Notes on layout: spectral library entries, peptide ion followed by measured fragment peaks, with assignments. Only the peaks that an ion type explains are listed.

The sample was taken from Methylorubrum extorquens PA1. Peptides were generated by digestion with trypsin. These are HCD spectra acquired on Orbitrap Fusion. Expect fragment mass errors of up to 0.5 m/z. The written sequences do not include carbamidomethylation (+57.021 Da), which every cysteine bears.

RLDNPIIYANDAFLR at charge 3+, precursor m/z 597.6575
m=120.14;h=12 = immonium F
m=129.23;h=8 = a1
m=136.08;h=29 = immonium Y
m=175.06;h=9 = y1
m=288.18;h=5 = y2
m=298.65;h=20 = b5++
m=385.18;h=5 = b3
m=435.15;h=8 = y3
m=499.28;h=100 = b4
m=500.40;h=19 = b4 13C
m=506.30;h=19 = y4
m=621.39;h=8 = y5
m=681.45;h=14 = a6
m=709.41;h=38 = b6
m=710.51;h=10 = b6 13C
m=735.40;h=28 = y6
m=736.57;h=7 = y6 13C
m=806.48;h=33 = y7
m=807.54;h=7 = y7 13C
m=822.63;h=45 = b7
m=823.53;h=14 = b7 13C
m=969.59;h=29 = y8
m=970.49;h=18 = y8 13C
m=1056.67;h=5 = b9
m=1082.68;h=23 = y9
m=1083.74;h=12 = y9 13C
Certainty: high

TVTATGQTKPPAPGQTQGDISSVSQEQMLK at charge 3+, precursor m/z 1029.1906
m=173.14;h=24 = a2
m=201.15;h=16 = b2
m=284.22;h=10 = b3-H2O
m=302.21;h=13 = b3
m=456.26;h=8 = b5-H2O
m=768.97;h=13 = b16++
m=863.42;h=26 = y7
m=864.59;h=15 = y7 13C
m=967.19;h=100 = y18++
m=968.51;h=8 = b10-NH3
m=1019.26;h=10 = b21++
m=1099.85;h=57 = y21++
m=1136.62;h=41 = y10
m=1153.64;h=20 = b12
m=1154.84;h=9 = b12 13C
m=1155.71;h=11 = b24++
m=1163.55;h=10 = y22++
m=1214.44;h=12 = y23++
m=1306.61;h=17 = y25++
m=1357.34;h=10 = y26++
Certainty: high

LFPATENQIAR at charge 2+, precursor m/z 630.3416
m=120.21;h=9 = immonium F
m=175.28;h=5 = y1
m=233.12;h=22 = a2
m=261.12;h=6 = b2
m=359.23;h=4 = y3
m=487.26;h=3 = y4
m=491.38;h=28 = y9-H2O++
m=500.36;h=100 = y9++
m=573.92;h=4 = y10++
m=601.40;h=7 = y5
m=602.54;h=1 = y5 13C
m=730.50;h=5 = y6
m=731.49;h=2 = y6 13C
m=831.51;h=29 = y7
m=832.53;h=7 = y7 13C
m=902.60;h=14 = y8
m=903.58;h=4 = y8 13C
m=999.56;h=17 = y9
m=1000.54;h=5 = y9 13C
Certainty: high

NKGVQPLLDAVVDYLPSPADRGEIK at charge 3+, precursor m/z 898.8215
m=136.13;h=30 = immonium Y
m=243.13;h=31 = b2
m=382.20;h=12 = b4-NH3
m=389.29;h=16 = y3
m=425.89;h=23 = b8++
m=510.27;h=32 = b5-NH3
m=518.84;h=14 = b10++
m=535.47;h=100 = y10++
m=568.45;h=21 = b11++
m=618.01;h=10 = b12++
m=675.68;h=27 = b13++
m=737.60;h=18 = b7
m=757.08;h=31 = b14++
m=829.99;h=23 = y15++
m=861.07;h=26 = y24+++
m=885.41;h=12 = y8
m=1051.56;h=13 = y10-H2O
m=1069.66;h=81 = y10
m=1070.53;h=66 = y10 13C
m=1135.69;h=10 = b11
m=1148.76;h=82 = y21++
m=1227.02;h=44 = y23++
m=1626.06;h=10 = b15
Certainty: high

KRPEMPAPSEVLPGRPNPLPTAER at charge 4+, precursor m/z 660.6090
m=175.02;h=13 = y1
m=268.19;h=6 = b2-NH3
m=405.75;h=22 = b7++
m=573.27;h=18 = y5
m=574.41;h=8 = y5 13C
m=604.50;h=14 = y11++
m=611.94;h=35 = b11++
m=642.36;h=12 = b5
m=653.04;h=100 = y12++
m=709.64;h=47 = y13++
m=745.56;h=18 = b14++
m=759.07;h=44 = y14++
m=810.51;h=35 = b7
m=823.53;h=22 = y15++ or b15++
m=866.92;h=11 = y16++
m=872.33;h=31 = b16++
m=915.70;h=57 = y17++
Certainty: high

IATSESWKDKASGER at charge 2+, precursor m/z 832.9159
m=175.10;h=27 = y1
m=519.31;h=23 = y5
m=582.25;h=41 = y10++
m=629.29;h=21 = y6-H2O
m=647.24;h=100 = y6
m=690.38;h=37 = y12++
m=741.04;h=76 = y13++
m=762.26;h=28 = y7
m=776.77;h=55 = y14++
m=823.93;h=56 = p-H2O++
m=890.57;h=26 = y8
m=1018.51;h=16 = b9
m=1076.72;h=12 = y9
m=1163.63;h=45 = y10
m=1292.56;h=13 = y11
Certainty: high